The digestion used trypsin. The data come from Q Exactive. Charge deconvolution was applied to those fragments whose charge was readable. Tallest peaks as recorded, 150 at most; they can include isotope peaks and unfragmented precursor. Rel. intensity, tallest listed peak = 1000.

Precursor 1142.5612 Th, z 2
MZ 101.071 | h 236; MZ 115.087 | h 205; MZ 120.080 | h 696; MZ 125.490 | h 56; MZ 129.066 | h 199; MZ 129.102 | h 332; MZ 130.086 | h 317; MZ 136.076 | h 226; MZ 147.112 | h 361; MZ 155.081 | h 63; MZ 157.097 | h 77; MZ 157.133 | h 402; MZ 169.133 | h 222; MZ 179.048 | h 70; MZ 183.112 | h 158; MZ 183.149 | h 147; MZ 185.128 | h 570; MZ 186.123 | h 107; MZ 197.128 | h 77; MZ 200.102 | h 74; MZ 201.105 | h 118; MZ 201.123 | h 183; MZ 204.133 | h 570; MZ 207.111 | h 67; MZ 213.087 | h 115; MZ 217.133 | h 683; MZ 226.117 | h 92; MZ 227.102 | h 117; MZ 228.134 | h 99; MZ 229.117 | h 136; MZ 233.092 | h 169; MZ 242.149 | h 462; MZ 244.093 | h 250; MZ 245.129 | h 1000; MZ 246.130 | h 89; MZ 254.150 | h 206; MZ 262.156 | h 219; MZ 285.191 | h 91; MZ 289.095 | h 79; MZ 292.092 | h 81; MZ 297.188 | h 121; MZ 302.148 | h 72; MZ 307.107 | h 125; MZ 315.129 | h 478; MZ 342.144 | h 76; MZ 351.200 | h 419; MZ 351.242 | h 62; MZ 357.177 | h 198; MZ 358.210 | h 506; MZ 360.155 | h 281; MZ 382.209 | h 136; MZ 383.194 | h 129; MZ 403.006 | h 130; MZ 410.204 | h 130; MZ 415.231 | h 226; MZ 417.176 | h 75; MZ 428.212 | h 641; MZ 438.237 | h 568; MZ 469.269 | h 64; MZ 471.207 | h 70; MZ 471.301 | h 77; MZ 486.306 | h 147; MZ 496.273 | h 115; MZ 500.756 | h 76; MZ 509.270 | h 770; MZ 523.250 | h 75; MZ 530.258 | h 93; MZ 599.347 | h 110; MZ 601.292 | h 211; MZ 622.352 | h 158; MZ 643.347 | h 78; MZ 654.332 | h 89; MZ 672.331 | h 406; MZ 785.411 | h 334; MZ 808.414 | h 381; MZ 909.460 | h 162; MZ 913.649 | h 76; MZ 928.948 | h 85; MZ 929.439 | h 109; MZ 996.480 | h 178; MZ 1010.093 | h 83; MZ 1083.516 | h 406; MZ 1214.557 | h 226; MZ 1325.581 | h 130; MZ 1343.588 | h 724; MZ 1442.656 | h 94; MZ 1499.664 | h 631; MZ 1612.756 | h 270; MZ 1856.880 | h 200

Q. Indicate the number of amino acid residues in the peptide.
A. Length: 23 residues.

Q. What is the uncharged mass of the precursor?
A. Subtract 1.00728 from the m/z and multiply the result by 2: 2283.108 Da.

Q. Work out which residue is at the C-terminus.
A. Lysine, symbol K.

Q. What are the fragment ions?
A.
147.112 y(1) +K
204.133 y(2) +G
351.200 y(3) +F
438.237 y(4) +S
509.270 y(5) +A
622.352 y(6) +I
808.414 y(8) +GE
909.460 y(9) +T
996.480 y(10) +S
1083.516 y(11) +S
1214.557 y(12) +M
1343.588 y(13) +E
1442.656 y(14) +V
1499.664 y(15) +G
1612.756 y(16) +L
1856.880 y(18) +PF
928.948 y(18)²⁺
185.128 b(2) +LA
242.149 b(3) +G
428.212 b(5) +AD
672.331 b(7) +PF
785.411 b(8) +L
129.102 y(1)-H2O
130.086 y(1)-NH3
186.123 y(2)-H2O
1325.581 y(13)-H2O
410.204 b(5)-H2O
654.332 b(7)-H2O
157.133 a(2)
101.071 int(AG-CO)
129.066 int(AG)
157.097 int(GV)
200.102 int(AGA)
201.123 int(VE-CO)
213.087 int(DP)
217.133 int(PF-CO)
229.117 int(VE)
244.093 int(GAD)
245.129 int(PF)
315.129 int(AGAD)
358.210 int(PFL)
360.155 int(DPF)
415.231 int(PFLG)
417.176 int(GVEM)
120.080 imm. F
246.130 int(PF) isotope

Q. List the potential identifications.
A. LAGADPFLGVEMSSTGEIASFGK
Confidence in the match: 0.99
Other contenders: none close

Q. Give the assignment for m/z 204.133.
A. The ion observed at m/z 204.133 is y(2). It represents the last 2 residues (GK), charge 1+.

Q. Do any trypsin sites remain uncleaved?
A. No, none.

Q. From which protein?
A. Carbamoyl phosphate synthase arginine-specific large chain (DASC09_018130, A0AAV5QI21, Saccharomycopsis crataegensis), residues 949 to 971.